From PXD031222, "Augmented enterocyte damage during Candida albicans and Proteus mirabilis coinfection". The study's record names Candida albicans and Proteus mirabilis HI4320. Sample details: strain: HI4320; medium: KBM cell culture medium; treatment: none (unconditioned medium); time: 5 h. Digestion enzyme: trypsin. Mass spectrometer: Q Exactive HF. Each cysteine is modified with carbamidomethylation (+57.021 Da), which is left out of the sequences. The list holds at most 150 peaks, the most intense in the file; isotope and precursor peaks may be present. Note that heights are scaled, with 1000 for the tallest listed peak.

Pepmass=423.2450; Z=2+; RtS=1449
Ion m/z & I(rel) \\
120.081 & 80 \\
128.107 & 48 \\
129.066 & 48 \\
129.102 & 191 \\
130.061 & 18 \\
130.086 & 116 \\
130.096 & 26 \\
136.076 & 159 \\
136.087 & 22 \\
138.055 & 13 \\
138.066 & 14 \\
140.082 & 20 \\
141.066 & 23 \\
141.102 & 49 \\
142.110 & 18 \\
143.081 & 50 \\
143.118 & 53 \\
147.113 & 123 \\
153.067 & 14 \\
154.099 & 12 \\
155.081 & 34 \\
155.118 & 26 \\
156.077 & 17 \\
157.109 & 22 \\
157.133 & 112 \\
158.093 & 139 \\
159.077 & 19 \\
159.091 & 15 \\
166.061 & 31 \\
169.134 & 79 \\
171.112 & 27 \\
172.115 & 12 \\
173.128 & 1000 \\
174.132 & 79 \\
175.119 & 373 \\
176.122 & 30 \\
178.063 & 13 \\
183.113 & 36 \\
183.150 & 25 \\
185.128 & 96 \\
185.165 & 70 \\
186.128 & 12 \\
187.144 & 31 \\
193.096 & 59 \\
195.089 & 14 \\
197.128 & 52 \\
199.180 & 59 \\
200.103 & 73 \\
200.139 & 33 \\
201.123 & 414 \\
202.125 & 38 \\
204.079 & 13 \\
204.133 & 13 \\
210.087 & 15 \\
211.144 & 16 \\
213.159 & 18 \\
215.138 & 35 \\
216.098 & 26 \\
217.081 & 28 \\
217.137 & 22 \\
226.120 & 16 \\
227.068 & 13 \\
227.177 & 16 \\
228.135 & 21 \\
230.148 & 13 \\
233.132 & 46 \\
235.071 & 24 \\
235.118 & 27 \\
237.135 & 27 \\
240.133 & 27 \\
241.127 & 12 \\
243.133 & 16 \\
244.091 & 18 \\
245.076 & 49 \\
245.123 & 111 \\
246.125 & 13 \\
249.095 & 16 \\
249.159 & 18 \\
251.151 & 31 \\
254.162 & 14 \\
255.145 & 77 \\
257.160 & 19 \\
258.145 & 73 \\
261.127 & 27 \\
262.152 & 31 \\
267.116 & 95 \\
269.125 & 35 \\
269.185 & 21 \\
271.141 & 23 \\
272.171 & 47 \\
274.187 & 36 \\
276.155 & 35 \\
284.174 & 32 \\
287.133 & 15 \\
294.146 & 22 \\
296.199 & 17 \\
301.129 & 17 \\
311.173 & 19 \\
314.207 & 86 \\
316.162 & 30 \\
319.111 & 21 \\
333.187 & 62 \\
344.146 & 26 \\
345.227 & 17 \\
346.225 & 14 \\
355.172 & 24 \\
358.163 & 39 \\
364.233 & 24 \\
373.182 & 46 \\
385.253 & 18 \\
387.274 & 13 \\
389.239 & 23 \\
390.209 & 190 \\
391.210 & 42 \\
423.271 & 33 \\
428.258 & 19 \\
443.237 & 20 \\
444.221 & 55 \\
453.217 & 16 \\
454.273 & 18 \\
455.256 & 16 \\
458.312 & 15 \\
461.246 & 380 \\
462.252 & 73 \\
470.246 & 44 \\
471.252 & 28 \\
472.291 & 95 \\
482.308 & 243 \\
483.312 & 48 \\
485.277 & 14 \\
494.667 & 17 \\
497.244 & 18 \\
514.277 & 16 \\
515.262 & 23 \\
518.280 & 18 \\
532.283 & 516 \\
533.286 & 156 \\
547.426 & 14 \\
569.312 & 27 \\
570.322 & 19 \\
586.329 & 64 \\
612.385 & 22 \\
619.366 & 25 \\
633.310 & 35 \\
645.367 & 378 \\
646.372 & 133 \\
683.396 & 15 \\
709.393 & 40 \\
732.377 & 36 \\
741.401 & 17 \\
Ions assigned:
173.128  a2
532.283  y6
201.123  b2
461.246  y5
645.367  y7
175.119  y1
390.209  y4
533.286  y6+i
158.093  y1-NH3
646.372  y7+i
157.133  int LA-CO
245.123  y2-NH3
185.128  int LA
314.207  b3
174.132  a2+i
462.252  y5+i
200.103  int AAG
333.187  y3
199.180  int LL-CO
444.221  y5-NH3
143.081  int AA
129.066  int AG
373.182  y4-NH3
391.210  y4+i
202.125  b2+i
183.113  b2-H2O
262.152  y2
316.162  y3-NH3
176.122  y1+i
216.098  int GAS
141.066  int AS-H2O
271.141  int AAGA
515.262  y6-NH3
157.109  y1-H2O
443.237  y5-H2O
159.077  int AS
296.199  b3-H2O
227.177  int LL
514.277  y6-H2O
287.133  int AGAS
246.125  y2-NH3+i
Sequences that fit:
#1 SLLAAGASR 99%
Precursor mass error: -1.4 ppm
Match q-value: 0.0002
Protein match: 1-(5-phosphoribosyl)-5-[(5-phosphoribosylamino)methylideneamino] imidazole-4-carboxamide isomerase (hisA, B4ESZ9)
Protein positions: 90-98
Measured neutral mass: 844.475 Da
Residues whose order the peaks leave open: S1-L2